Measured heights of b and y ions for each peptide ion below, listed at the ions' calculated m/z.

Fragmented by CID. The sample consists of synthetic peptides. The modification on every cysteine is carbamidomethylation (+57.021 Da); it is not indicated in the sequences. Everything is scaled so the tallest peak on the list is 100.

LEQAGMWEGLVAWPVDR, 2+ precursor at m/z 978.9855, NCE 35
486.267|100 "y(4)"
1471.704|89 "b(13)"
672.346|67 "y(5)"
743.383|58 "y(6)"
1285.625|48 "b(12)"
1214.587|39 "b(11)"
842.452|28 "y(7)"
1012.557|27 "y(9)"
1327.679|22 "y(11)"
1141.600|18 "y(10)"
1115.519|17 "b(10)"
945.413|13 "b(8)"
857.922|11 "y(15)++"
816.371|8 "b(7)"
1515.741|7 "y(13)"
630.292|6 "b(6)"
955.536|6 "y(8)"
1458.720|5 "y(12)"
1586.778|5 "y(14)"
371.193|2 "b(3)"
499.251|2 "b(5)"
1002.435|2 "b(9)"
1667.825|2 "b(15)"
1782.852|2 "b(16)"
442.230|1 "b(4)"
1714.837|1 "y(15)"

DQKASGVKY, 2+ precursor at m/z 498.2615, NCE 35
440.748|100 "y(8)++"
686.347|51 "b(7)"
624.335|46 "y(6)"
443.225|43 "b(4)"
752.430|38 "y(7)"
310.176|28 "y(2)"
553.298|25 "y(5)"
814.442|19 "b(8)"
244.093|18 "b(2)"
182.081|15 "y(1)"
466.266|12 "y(4)"
407.725|10 "b(8)++"
372.188|7 "b(3)"
376.719|7 "y(7)++"
530.257|6 "b(5)"
409.245|4 "y(3)"
587.278|3 "b(6)"

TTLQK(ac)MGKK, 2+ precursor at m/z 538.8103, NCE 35
437.763|100 "y(7)++"
874.518|57 "y(7)"
761.434|46 "y(6)"
633.375|41 "y(5)"
488.286|36 "y(8)++"
463.270|24 "y(4)"
930.508|18 "b(8)"
745.391|14 "b(6)"
332.229|13 "y(3)"
203.103|11 "b(2)"
614.351|10 "b(5)"
802.413|8 "b(7)"
381.221|5 "y(6)++"
444.245|5 "b(4)"
465.758|4 "b(8)++"
275.208|3 "y(2)"
317.191|3 "y(5)++"
316.187|2 "b(3)"
975.566|1 "y(8)"

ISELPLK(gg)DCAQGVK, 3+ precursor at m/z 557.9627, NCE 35
615.319|100 "y(10)++"
779.898|96 "y(13)++"
736.382|49 "y(12)++"
671.861|30 "y(11)++"
443.250|11 "b(4)"
510.251|11 "y(8)++"
777.356|10 "y(7)"
330.166|9 "b(3)"
201.123|7 "b(2)"
763.388|6 "b(13)++"
502.298|5 "y(5)"
662.329|5 "y(6)"
540.303|4 "b(5)"
303.203|3 "y(3)"
653.387|3 "b(6)"
713.853|3 "b(12)++"
331.668|2 "y(6)++"
431.261|2 "y(4)"
448.266|2 "b(7)++"
505.779|2 "b(8)++"
566.793|2 "y(9)++"
685.343|2 "b(11)++"

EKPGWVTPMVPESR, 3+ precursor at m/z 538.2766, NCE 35
488.246|100 "y(4)"
408.208|81 "y(7)++"
244.627|34 "y(4)++"
563.292|33 "b(10)++"
815.408|26 "y(7)"
678.342|24 "y(12)++"
391.194|23 "y(3)"
798.414|22 "b(7)"
676.339|16 "b(12)++"
458.731|14 "y(8)++"
513.758|12 "b(9)++"
399.711|11 "b(7)++"
355.198|10 "b(3)"
587.315|10 "y(5)"
262.151|8 "y(2)"
294.161|8 "y(5)++"
412.219|8 "b(4)"
742.390|8 "y(13)++"
697.367|7 "b(6)"
508.266|6 "y(9)++"
601.305|6 "y(10)++"
719.855|6 "b(13)++"
1125.576|6 "b(10)"
258.145|5 "b(2)"
448.237|5 "b(8)++"
175.119|4 "y(1)"
718.355|4 "y(6)"
349.187|3 "b(6)++"
598.298|3 "b(5)"
629.816|3 "y(11)++"
1026.508|3 "b(9)"
359.681|2 "y(6)++"
611.818|2 "b(11)++"
916.456|2 "y(8)"
206.613|1 "b(4)++"

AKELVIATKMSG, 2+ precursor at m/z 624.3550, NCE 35
586.839|100 "b(11)++"
707.376|94 "y(7)"
594.292|82 "y(6)"
541.334|64 "b(5)"
543.323|60 "b(10)++"
654.419|54 "b(6)"
523.254|45 "y(5)"
806.444|39 "y(8)"
1048.571|31 "y(10)"
725.456|27 "b(7)"
919.528|26 "y(9)"
954.598|25 "b(9)"
826.503|20 "b(8)"
422.207|19 "y(4)"
442.266|18 "b(4)"
1085.639|17 "b(10)"
524.789|14 "y(10)++"
329.182|12 "b(3)"
588.836|12 "y(11)++"
413.755|11 "b(8)++"
294.112|9 "y(3)"
477.803|8 "b(9)++"
200.139|6 "b(2)"
460.268|2 "y(9)++"

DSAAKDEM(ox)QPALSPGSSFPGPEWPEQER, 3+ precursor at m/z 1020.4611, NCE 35
850.389|100 "y(15)++"
1224.564|94 "y(10)"
893.905|91 "y(16)++"
612.786|78 "y(10)++"
658.315|66 "y(5)"
1273.573|43 "b(12)"
1360.605|43 "b(13)"
1201.534|39 "b(23)++"
918.409|33 "b(18)++"
992.399|30 "b(9)"
844.395|27 "y(6)"
1835.812|18 "b(18)"
686.320|17 "y(11)++"
1070.490|13 "y(8)"
1699.771|12 "y(15)"
985.966|11 "y(18)++"
1127.512|11 "y(9)"
950.447|9 "y(17)++"
995.447|9 "b(20)++"
1160.489|9 "b(11)"
1371.633|9 "y(11)"
966.936|8 "b(19)++"
1108.494|8 "b(22)++"
680.806|7 "b(13)++"
864.340|7 "b(8)"
580.748|6 "b(11)++"
801.359|6 "b(16)++"
973.437|6 "y(7)"
1443.132|6 "b(27)++"
545.229|5 "b(10)++"
1034.492|5 "y(19)++"
1314.582|5 "b(25)++"
1786.803|5 "y(16)"
422.701|4 "y(6)++"
473.235|4 "b(5)"
637.290|4 "b(12)++"
717.305|4 "b(7)"
773.352|4 "y(13)++"
1458.665|4 "y(12)"
432.220|3 "y(3)"
535.749|3 "y(8)++"
561.263|3 "y(4)"
757.843|3 "b(15)++"
1089.452|3 "b(10)"
1172.039|3 "y(21)++"
1236.560|3 "y(22)++"
1294.074|3 "y(23)++"
1358.121|3 "y(24)++"
1393.640|3 "y(25)++"
1688.743|3 "b(17)"
564.259|2 "y(9)++"
588.262|2 "b(6)"
729.332|2 "b(14)++"
1098.521|2 "y(20)++"
1378.611|2 "b(26)++"
1429.159|2 "y(26)++"
1514.679|2 "b(15)"
1602.718|2 "y(14)"
345.140|1 "b(4)"
1457.658|1 "b(14)"
1472.675|1 "y(27)++"
1545.697|1 "y(13)"

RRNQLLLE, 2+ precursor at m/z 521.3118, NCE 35
447.785|100 "b(7)++"
391.243|48 "b(6)++"
261.145|17 "y(2)"
334.701|13 "b(5)++"
278.159|9 "b(4)++"
313.210|7 "b(2)"
374.229|7 "y(3)"
427.252|7 "b(3)"
781.479|4 "b(6)"
555.311|2 "b(4)"
885.515|2 "y(7)"
443.261|1 "y(7)++"
487.313|1 "y(4)"
668.395|1 "b(5)"
894.563|1 "b(7)"

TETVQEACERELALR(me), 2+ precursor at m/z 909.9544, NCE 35
794.909|100 "y(13)++"
1630.774|38 "b(14)"
566.301|37 "y(9)++"
1333.569|19 "b(11)"
486.340|17 "y(4)"
771.484|17 "y(6)"
1517.690|11 "b(13)"
615.382|9 "y(5)"
1446.653|8 "b(12)"
1204.526|7 "b(10)"
744.385|6 "y(12)++"
602.767|5 "b(10)++"
1131.594|5 "y(9)"
332.145|4 "b(3)"
630.822|4 "y(10)++"
694.851|4 "y(11)++"
759.352|4 "b(7)"
373.256|3 "y(3)"
688.315|3 "b(6)"
859.431|3 "y(14)++"
1060.557|3 "y(8)"
302.219|2 "y(2)"
530.782|2 "y(8)++"
667.288|2 "b(11)++"
723.830|2 "b(12)++"
1260.636|2 "y(10)"
431.214|1 "b(4)"
450.767|1 "y(7)++"
559.272|1 "b(5)"
815.891|1 "b(14)++"
1048.425|1 "b(9)"

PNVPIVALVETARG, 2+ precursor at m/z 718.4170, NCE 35
1125.663|100 "y(11)"
311.171|20 "b(3)"
816.457|15 "y(8)"
680.901|12 "b(13)++"
632.336|10 "y(6)"
212.103|8 "b(2)"
533.268|8 "y(5)"
612.869|8 "y(12)++"
745.420|8 "y(7)"
620.377|7 "b(6)"
915.526|7 "y(9)"
563.335|6 "y(11)++"
691.414|6 "b(7)"
804.498|6 "b(8)"
1224.731|5 "y(12)"
521.308|4 "b(5)"
903.566|4 "b(9)"
404.225|3 "y(4)"
1028.610|3 "y(10)"
1032.609|3 "b(10)"
408.224|2 "b(4)"
669.891|2 "y(13)++"
514.809|1 "y(10)++"

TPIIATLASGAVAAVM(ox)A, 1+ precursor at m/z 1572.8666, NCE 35
1336.783|100 "b(15)"
1237.715|65 "b(14)"
1483.819|56 "b(16)"
1166.678|47 "b(13)"
1095.641|39 "b(12)"
1148.598|27 "y(13)"
1077.561|25 "y(12)"
996.572|20 "b(11)"
976.513|5 "y(11)"
781.482|4 "b(8)"
863.429|4 "y(10)"
925.535|4 "b(10)"
868.514|3 "b(9)"
496.313|2 "b(5)"
710.445|2 "b(7)"
792.392|2 "y(9)"

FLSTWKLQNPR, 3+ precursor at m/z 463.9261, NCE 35
565.309|100 "y(9)++"
261.160|14 "b(2)"
521.793|5 "y(8)++"
471.269|2 "y(7)++"
621.851|2 "y(10)++"